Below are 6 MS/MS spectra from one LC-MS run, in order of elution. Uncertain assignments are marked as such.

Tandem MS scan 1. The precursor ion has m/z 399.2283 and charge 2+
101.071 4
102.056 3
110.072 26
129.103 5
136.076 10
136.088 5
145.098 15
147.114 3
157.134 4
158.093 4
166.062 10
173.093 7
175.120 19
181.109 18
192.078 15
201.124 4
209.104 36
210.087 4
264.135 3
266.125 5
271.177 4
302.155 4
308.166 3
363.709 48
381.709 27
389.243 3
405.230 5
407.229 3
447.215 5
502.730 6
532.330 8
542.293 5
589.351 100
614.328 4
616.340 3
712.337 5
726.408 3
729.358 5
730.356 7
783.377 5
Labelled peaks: no assignments
Putative peptide: no reliable match

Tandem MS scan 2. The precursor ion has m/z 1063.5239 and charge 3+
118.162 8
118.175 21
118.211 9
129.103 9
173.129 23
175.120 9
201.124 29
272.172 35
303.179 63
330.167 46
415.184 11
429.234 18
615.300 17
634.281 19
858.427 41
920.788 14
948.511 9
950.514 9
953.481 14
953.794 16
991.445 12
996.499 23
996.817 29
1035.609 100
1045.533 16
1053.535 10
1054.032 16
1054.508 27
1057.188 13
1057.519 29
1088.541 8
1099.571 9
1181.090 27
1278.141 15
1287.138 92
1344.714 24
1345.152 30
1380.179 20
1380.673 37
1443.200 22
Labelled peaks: 175.120 -> y1, 303.179 -> y2, 634.281 -> y5, 991.445 -> y8, 1088.541 -> y18²⁺, 1181.090 -> y20²⁺, 1287.138 -> y22²⁺, 1380.179 -> y24²⁺, 201.124 -> b2, 330.167 -> b3, 429.234 -> b4, 615.300 -> b6, 1443.200 -> b26²⁺, 1278.141 -> y22-H2O²⁺, 173.129 -> a2, 1057.188 -> precursor-H2O³⁺, 1057.519 -> precursor-NH3³⁺, 415.184 -> internal EVAD, 1380.673 -> y24²⁺+i
Putative peptide: TVEVADPDGKAHLVVAWRHDLEDESDQR selected as M+1
P(correct): 90%

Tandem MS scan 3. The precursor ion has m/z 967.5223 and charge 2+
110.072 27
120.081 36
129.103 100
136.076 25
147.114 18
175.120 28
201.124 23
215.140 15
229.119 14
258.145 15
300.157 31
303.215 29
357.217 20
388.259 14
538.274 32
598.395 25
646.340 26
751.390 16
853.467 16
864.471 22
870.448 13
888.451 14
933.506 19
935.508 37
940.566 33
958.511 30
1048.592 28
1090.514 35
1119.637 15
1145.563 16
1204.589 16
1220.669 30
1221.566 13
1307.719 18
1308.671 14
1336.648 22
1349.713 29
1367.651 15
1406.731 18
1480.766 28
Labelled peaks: 147.114 -> y1, 388.259 -> y3, 598.395 -> y5, 933.506 -> y8, 853.467 -> y15²⁺, 229.119 -> b2, 300.157 -> b3, 888.451 -> b8, 1336.648 -> b12, 129.103 -> y1-H2O, 258.145 -> y2-NH3, 870.448 -> b8-H2O, 201.124 -> a2, 958.511 -> precursor-H2O²⁺, 120.081 -> imm. F
Putative peptide: EVALDVNFISPEPLLQK + a sodium ion in place of a proton (+21.982 Da) (site open)
P(correct): 90%

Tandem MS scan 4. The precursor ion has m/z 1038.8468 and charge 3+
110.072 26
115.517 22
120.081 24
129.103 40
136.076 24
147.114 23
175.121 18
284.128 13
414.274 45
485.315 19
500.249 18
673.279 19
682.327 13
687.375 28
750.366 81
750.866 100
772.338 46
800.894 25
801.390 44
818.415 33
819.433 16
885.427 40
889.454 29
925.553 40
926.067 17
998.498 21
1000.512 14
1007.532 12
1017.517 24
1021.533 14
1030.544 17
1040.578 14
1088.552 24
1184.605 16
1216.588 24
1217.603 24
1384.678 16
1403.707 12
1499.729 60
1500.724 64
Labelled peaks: 147.114 -> y1, 414.274 -> y4, 485.315 -> y5, 687.375 -> y7, 818.415 -> y8, 889.454 -> y9, 1017.517 -> y10, 1088.552 -> y11, 1216.588 -> y13, 1500.724 -> y30²⁺, 673.279 -> b6, 772.338 -> b7, 885.427 -> b8, 998.498 -> b9, 129.103 -> y1-H2O, 801.390 -> y8-NH3, 500.249 -> y10-H2O²⁺, 1384.678 -> y15-H2O, 284.128 -> internal DAP
Putative peptide: LDDEAEVLIDAAEITP(+15.99)GEGAAQAMSDAPAVK selected as M+1
P(correct): 90%

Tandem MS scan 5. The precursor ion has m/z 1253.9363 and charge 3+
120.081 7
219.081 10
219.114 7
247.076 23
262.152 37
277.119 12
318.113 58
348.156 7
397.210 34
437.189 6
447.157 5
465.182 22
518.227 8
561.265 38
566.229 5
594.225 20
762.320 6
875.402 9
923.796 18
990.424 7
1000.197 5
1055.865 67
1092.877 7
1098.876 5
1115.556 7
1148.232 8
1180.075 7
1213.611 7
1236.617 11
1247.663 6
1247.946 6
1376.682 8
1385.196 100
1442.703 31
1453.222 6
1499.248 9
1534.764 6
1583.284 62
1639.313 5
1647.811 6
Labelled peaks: 262.152 -> y2, 561.265 -> y5, 1115.556 -> y20²⁺, 1180.075 -> y21²⁺, 1236.617 -> y22²⁺, 1385.196 -> y25²⁺, 1442.703 -> y26²⁺, 1499.248 -> y27²⁺, 1534.764 -> y28²⁺, 1583.284 -> y29²⁺, 1647.811 -> y30²⁺, 247.076 -> b2, 318.113 -> b3, 465.182 -> b4, 594.225 -> b5, 762.320 -> b7, 875.402 -> b8, 990.424 -> b9, 1376.682 -> y25-NH3²⁺, 219.081 -> a2, 437.189 -> a4, 566.229 -> a5, 219.114 -> internal AF, 277.119 -> internal FE, 348.156 -> internal AFE, 397.210 -> internal PALD, 120.081 -> imm. F
Putative peptide: DMAFEPALDPAELESEKDVVIAELQRGEDSPDSR selected as M+1
P(correct): 90%

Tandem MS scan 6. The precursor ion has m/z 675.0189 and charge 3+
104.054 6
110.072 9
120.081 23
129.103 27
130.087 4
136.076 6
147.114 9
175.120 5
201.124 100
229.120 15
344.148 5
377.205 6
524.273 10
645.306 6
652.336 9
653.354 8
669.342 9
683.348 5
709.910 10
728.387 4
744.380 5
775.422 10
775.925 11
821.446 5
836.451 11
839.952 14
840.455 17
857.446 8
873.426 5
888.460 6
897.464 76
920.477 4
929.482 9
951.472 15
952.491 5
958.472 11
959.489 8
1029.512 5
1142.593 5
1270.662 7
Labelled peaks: 147.114 -> y1, 377.205 -> y3, 524.273 -> y4, 652.336 -> y5, 836.451 -> y7, 951.472 -> y8, 653.354 -> y11²⁺, 709.910 -> y12²⁺, 775.422 -> y13²⁺, 839.952 -> y14²⁺, 897.464 -> y15²⁺, 229.120 -> b2, 344.148 -> b3, 873.426 -> b7, 129.103 -> y1-H2O, 130.087 -> y1-NH3, 888.460 -> y15-H2O²⁺, 201.124 -> a2, 104.054 -> imm. M, 120.081 -> imm. F, 775.925 -> y13²⁺+i, 840.455 -> y14²⁺+i
Putative peptide: DIDEMLRVVDALQFTEK selected as M+1
P(correct): 99%

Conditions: Organisms in this study: Nitratidesulfovibrio vulgaris str. Hildenborough and Methanococcus maripaludis S2. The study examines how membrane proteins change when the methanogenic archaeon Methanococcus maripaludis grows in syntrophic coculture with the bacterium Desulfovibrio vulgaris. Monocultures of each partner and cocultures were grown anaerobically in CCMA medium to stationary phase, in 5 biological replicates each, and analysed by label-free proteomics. The sample: material: whole cells; medium: CCMA medium, anaerobic, 37 °C; time: stationary phase. Peptides were produced with trypsin as the protease. The instrument in this experiment was Orbitrap Exploris 480; ions were fragmented by HCD.